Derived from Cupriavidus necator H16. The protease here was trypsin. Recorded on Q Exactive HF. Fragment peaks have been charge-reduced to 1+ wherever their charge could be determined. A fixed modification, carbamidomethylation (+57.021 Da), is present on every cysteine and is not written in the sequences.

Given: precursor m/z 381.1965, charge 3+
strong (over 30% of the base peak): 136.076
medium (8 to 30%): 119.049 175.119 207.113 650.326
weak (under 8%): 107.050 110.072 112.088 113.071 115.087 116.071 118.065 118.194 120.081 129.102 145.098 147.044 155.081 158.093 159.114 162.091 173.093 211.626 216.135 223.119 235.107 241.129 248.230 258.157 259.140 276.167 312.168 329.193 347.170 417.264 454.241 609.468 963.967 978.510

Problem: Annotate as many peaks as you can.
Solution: 112.088 immonium R-NH3 | 136.076 immonium Y | 145.098 int AT-CO | 155.081 int PG | 158.093 y1-NH3 | 173.093 int AT | 175.119 y1 | 207.113 a2 | 235.107 b2 | 258.157 y2-H2O | 259.140 y2-NH3 | 276.167 y2 | 329.193 int ATR | 454.241 y8++ | 650.326 y6 | 978.510 y9

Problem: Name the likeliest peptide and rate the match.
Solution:
1. YATRPGGYTR, probability 99%

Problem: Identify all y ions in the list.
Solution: y1, y2, y6, y8 and y9.